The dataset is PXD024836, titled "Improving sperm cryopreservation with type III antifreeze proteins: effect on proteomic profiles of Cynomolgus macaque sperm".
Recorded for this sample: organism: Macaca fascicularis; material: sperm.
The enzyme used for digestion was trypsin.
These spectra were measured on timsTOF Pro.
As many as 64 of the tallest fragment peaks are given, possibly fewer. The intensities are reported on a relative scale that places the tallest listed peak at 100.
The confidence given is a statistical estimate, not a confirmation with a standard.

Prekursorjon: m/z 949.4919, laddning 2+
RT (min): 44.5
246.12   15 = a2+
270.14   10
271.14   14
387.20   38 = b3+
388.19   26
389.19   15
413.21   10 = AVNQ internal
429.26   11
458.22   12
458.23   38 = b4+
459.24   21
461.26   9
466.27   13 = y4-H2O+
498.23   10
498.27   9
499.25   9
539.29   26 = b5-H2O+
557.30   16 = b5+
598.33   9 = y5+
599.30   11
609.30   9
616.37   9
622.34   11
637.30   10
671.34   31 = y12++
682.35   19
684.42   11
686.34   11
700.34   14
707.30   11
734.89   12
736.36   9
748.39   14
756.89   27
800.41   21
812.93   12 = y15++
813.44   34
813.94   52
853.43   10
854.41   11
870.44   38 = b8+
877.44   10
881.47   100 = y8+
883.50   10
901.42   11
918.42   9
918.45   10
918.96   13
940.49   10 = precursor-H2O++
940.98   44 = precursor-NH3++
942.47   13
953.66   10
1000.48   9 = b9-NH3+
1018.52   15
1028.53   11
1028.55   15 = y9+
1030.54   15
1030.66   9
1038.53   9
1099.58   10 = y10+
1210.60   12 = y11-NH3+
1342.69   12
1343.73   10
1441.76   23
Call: SWLAVNQAFPVSNTHVK (prob. 0.99)
Chemical formula: C87H132N24O24
Intensity explained: 41%